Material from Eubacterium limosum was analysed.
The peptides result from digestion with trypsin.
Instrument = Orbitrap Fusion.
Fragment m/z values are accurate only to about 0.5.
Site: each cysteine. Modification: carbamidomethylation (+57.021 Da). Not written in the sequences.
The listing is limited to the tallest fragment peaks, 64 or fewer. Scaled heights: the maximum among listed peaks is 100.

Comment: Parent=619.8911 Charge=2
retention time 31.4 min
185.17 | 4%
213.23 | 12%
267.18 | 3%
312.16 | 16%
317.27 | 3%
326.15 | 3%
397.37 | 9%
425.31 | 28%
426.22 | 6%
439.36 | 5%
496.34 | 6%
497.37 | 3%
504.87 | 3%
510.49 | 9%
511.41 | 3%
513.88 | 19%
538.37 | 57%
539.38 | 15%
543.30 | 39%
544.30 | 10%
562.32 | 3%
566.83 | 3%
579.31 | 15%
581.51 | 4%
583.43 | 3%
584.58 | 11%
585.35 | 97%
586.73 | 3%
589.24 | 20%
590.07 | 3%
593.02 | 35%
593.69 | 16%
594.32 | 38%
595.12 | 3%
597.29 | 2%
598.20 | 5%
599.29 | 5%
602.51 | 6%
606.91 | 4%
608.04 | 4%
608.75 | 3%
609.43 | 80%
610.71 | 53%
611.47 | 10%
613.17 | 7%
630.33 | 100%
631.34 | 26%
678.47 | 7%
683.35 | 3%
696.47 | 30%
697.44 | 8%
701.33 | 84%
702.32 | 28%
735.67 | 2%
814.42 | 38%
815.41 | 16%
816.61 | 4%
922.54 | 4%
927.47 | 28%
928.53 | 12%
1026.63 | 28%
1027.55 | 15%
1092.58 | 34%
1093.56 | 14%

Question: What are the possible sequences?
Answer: LVVILASPEGIK
ID confidence: 99%

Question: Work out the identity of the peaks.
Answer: 630.33 y6, 701.33 y7, 609.43 b6, 538.37 b5, 610.71 precursor-H2O++, 543.30 y5, 814.42 y8, 1092.58 b11, 696.47 b7, 927.47 y9, 702.32 y7 iso1, 1026.63 y10, 425.31 b4, 631.34 y6 iso1, 513.88 y10++, 815.41 y8 iso1, 312.16 b3, 1027.55 y10 iso1, 539.38 b5 iso1, 1093.56 b11 iso1, 928.53 y9 iso1, 213.23 b2, 544.30 y5 iso1, 397.37 a4, 697.44 b7 iso1, 678.47 b7-H2O, 426.22 b4 iso1, 185.17 a2, 922.54 b9, 581.51 a6, 317.27 y3, 683.35 y7-H2O

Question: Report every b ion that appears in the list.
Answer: b2, b3, b4, b5, b6, b7, b9 and b11.

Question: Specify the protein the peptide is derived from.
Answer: Uracil phosphoribosyltransferase (upp, A0AAC9QXS5), residues 157 to 168.

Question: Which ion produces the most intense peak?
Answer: It is y6 at m/z 630.33: the last 6 residues (SPEGIK), charge 1+.

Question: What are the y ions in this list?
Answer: y3, y5, y6, y7, y8, y9 and y10.